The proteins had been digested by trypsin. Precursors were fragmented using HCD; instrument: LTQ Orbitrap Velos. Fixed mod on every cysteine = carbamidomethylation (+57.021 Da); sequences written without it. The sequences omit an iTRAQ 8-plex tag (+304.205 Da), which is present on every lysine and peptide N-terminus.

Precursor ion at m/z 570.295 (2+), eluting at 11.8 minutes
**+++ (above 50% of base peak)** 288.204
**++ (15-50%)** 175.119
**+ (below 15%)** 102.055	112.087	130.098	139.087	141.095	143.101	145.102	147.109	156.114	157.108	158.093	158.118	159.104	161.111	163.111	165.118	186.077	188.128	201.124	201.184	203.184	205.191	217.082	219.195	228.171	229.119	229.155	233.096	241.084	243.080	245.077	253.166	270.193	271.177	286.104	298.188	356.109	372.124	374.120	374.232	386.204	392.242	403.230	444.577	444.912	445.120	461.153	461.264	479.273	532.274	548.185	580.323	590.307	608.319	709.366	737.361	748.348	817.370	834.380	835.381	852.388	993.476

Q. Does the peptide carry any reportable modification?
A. No, none.

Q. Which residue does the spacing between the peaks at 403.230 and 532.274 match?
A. The separation is 129.044, consistent with glutamate (E) at residue mass 129.043.

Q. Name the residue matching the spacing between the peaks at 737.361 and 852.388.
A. Difference 115.027, in line with aspartate (D) (residue mass 115.027).

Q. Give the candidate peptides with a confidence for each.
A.
- SSEEDLR (confidence 0.99)

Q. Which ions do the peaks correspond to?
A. imm E 102.055, imm R-NH3 112.087, y1-H2O+ 157.108, y1-NH3+ 158.093, y1+ 175.119, int(DL-CO) 201.124, int(SE) 217.082, int(DL) 229.119, int(ED) 245.077, y2-H2O+ 270.193, y2-NH3+ 271.177, y2+ 288.204, int(EED-H2O) 356.109, int(EED) 374.120, y3-NH3+ 386.204, b1+ 392.242, y3+ 403.230, int(SEED) 461.153, b2-H2O+ 461.264, b2+ 479.273, y4+ 532.274, a3+ 580.323, b3-H2O+ 590.307, b3+ 608.319, a4+ 709.366, b4+ 737.361, y6+ 748.348, b5-H2O+ 834.380, b5+ 852.388

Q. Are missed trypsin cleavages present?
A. No, none.

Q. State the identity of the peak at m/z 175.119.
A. The ion y1+ accounts for m/z 175.119: the last residue (R), charge 1+.

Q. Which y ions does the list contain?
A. y1, y2, y3, y4 and y6.